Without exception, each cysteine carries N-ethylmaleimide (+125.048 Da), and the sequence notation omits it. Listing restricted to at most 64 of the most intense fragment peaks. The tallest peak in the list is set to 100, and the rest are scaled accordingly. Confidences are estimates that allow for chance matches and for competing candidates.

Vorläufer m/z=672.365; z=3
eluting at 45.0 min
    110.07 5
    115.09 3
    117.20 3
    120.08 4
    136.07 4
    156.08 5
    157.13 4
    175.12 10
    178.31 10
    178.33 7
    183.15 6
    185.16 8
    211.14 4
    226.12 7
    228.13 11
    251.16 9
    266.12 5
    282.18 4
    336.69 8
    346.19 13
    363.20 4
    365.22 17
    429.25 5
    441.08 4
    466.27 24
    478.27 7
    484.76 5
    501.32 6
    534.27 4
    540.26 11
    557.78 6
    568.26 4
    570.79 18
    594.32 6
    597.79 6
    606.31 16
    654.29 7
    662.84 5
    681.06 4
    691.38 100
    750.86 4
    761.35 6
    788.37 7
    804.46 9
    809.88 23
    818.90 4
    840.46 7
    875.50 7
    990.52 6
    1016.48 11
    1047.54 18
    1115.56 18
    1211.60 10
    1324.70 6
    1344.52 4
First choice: IVHQPPPAQGDALPQPPRP, probability 0.90
PTMs: none
Chemical formula: C91H143N27O25
Monoisotopic mass: 2014.0748 Da
Source protein: Proteophosphoglycan 5 (FGENESH: predicted gene_5.364, A0A0K3CDH1)
Position in protein: 819-837
Precursor neutral mass: 2014.073 Da
Order not fixed by the main ion series: I1-Q4, P7-A8, P14-Q15, P16-P19
Annotation:
- imm. H, 110.07
- internal LP-CO, 183.15
- a2, 185.16
- internal LP, 211.14
- internal QP, 226.12
- internal HQ, 266.12
- internal ALP, 282.18
- b6 2+, 336.69
- y6 2+, 346.19
- internal PPPA, 363.20
- y4, 466.27
- b4, 478.27
- b9 2+, 484.76
- b11 2+, 570.79
- b12-NH3 2+, 597.79
- b12 2+, 606.31
- b13 2+, 662.84
- y6, 691.38
- y7, 804.46
- b8, 840.46
- y8, 875.50
- y9, 990.52
- y10, 1047.54
- b12, 1211.60
- b13, 1324.70

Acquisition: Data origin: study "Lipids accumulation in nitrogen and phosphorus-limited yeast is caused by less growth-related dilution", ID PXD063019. The study's record names Yarrowia lipolytica and Rhodotorula toruloides. Conditions of this sample: strain: IFO0880; material: cells; method: label-free data-dependent acquisition, Orbitrap Fusion Lumos. The sample was digested using trypsin. For these spectra the fragmentation method was HCD.